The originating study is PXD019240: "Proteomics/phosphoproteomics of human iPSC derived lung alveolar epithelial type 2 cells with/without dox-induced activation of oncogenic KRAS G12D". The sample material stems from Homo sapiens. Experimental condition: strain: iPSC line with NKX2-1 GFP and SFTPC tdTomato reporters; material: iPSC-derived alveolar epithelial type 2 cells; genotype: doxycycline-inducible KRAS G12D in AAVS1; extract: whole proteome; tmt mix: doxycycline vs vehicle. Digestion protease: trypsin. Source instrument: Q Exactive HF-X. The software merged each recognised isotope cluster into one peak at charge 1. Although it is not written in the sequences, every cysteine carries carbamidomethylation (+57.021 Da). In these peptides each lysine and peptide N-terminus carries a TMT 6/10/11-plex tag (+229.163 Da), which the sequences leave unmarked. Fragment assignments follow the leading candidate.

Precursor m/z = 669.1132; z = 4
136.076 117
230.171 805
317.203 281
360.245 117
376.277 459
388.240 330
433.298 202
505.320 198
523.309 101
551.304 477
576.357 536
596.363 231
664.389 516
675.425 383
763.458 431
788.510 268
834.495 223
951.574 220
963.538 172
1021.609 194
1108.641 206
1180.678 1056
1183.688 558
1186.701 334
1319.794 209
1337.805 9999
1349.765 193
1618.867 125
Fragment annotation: y1 +K = 376.277, y2 +G = 433.298, y3 +Y = 596.363, b6 = 1186.701, b7 +Y = 1349.765, b10 +PN(deam)G = 1618.867, Imm-Y = 136.076, intact tag = 230.171
Shortlist:
1. AYVKEHYPN(deam)GVCTVYGK - 85%
2. something else - 15%
Mods: deamidation on N9; Error: -0.1 ppm; Bond coverage: 6 of 16; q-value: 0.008; Source protein: F-actin-capping protein subunit alpha-2 (CAPZA2, P47755)